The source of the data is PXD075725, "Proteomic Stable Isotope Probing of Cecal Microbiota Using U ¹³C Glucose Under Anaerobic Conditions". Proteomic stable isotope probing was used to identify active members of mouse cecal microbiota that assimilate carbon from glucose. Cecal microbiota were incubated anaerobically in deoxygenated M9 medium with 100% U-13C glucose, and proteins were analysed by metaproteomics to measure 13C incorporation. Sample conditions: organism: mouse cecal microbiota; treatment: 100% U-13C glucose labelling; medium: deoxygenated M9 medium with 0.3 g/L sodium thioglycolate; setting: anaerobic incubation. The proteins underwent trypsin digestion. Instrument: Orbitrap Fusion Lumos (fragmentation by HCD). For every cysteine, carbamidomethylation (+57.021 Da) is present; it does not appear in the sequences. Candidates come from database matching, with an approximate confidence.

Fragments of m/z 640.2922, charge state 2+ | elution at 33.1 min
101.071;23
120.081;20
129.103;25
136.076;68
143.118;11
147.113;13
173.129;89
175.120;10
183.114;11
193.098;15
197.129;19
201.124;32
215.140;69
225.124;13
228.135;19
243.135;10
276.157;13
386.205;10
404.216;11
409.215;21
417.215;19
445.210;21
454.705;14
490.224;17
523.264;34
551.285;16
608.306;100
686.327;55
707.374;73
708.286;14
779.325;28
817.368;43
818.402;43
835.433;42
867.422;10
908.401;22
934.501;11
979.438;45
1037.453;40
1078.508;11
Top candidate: EIGYMYGQYR
ID confidence: 99%
Mods: none
Precursor mass error: -0.4 ppm
Share of listed intensity explained: 33%
Backbone bonds with an ion: 5 of 9
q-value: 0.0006
Precursor neutral mass: 1278.570 Da
Marked peaks: 101.071 [immonium Q]; 136.076 [immonium Y]; 175.120 [y1]; 215.140 [a2]; 225.124 [b2-H2O]; 243.135 [b2]; 445.210 [b4-H2O]; 523.264 [y4]; 686.327 [y5]; 817.368 [y6]; 1037.453 [y8]